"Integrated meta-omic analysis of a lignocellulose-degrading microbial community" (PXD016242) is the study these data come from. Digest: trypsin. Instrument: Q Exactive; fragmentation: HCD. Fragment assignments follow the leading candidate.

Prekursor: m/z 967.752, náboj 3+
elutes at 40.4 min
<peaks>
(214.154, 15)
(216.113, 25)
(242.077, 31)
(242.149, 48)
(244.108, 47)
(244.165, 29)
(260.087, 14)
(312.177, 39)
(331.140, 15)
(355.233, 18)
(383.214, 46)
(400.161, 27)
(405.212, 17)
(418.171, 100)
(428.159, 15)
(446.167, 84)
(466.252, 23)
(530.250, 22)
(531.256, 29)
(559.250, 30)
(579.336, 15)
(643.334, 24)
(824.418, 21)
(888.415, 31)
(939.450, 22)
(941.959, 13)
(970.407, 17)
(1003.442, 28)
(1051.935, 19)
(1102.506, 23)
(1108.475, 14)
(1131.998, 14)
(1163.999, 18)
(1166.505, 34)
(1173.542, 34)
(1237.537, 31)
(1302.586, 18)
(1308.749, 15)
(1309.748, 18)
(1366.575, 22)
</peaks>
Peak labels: 312.177 is y2+ +HR; 383.214 is y3+ +A; 530.250 is y4+ +M[Oxidation]; 643.334 is y5+ +L; 888.415 is y7+ +NM; 1003.442 is y8+ +D; 1166.505 is y9+ +Y; 1237.537 is y10+ +A; 1366.575 is y11+ +E; 260.087 is b3+ +DSG; 446.167 is b4+ +W; 559.250 is b5+ +I; 466.252 is y4-CH4SO+; 579.336 is y5-CH4SO+; 824.418 is y7-CH4SO+; 939.450 is y8-CH4SO+; 1102.506 is y9-CH4SO+; 1173.542 is y10-CH4SO+; 1302.586 is y11-CH4SO+; 242.077 is b3-H2O+; 428.159 is b4-H2O+; 418.171 is a4+; 531.256 is a5+; 214.154 is int. IQ-CO; 216.113 is int. GW-CO; 242.149 is int. IQ; 244.108 is int. GW; 331.140 is int. SGW; 355.233 is int. IQL; 405.212 is int. QLY
Rank 1: DSGWIQLYSENNQEAYDNMLM[Oxidation]AHR [0.90]
Monoisotopic mass: 2900.2494 Da
Intensity explained: 83%
Taxon: Acetivibrio thermocellus
Measured neutral mass: 2900.234 Da
Residues the ladder does not order: D1-G3, Q6-Q13, N18-M19, H23-R24